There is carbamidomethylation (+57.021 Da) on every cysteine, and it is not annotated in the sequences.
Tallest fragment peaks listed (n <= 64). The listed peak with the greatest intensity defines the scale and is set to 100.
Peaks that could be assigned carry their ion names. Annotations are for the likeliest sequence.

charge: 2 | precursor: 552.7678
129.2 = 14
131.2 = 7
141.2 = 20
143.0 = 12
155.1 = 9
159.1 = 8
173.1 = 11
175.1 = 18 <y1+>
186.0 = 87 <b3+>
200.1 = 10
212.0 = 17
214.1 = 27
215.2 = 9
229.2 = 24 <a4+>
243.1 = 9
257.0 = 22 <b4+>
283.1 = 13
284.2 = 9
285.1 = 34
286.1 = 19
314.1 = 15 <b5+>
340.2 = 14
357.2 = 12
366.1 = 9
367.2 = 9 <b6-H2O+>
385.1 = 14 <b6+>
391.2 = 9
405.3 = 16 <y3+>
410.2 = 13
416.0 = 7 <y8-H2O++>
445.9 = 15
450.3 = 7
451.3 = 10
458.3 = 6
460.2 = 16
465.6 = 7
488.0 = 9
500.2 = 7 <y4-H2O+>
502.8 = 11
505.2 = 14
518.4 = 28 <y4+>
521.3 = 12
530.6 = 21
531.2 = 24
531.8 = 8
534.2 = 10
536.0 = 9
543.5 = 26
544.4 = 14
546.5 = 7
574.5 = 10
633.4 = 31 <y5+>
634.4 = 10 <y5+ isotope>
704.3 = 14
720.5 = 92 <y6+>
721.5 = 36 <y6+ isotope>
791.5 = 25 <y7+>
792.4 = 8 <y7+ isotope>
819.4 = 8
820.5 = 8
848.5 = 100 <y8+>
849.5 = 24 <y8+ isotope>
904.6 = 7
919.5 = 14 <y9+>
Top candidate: GGAAGASDLTER
How sure: high, 99%
Modifications: none | Theoretical neutral mass: 1103.5207 Da | Intensity explained: 51% | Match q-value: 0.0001 | Precursor neutral mass: 1103.521 Da | Order taken from the database: G1-A3, T10-E11

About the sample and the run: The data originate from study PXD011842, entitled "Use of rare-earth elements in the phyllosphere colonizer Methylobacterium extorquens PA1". Organism: Methylorubrum extorquens PA1. Recorded for this sample: strain: PA1; material: bacterial cells; setting: in planta (Arabidopsis thaliana phyllosphere). Protease: trypsin. Instrument: Orbitrap Fusion, HCD. Expect fragment mass errors of up to 0.5 m/z.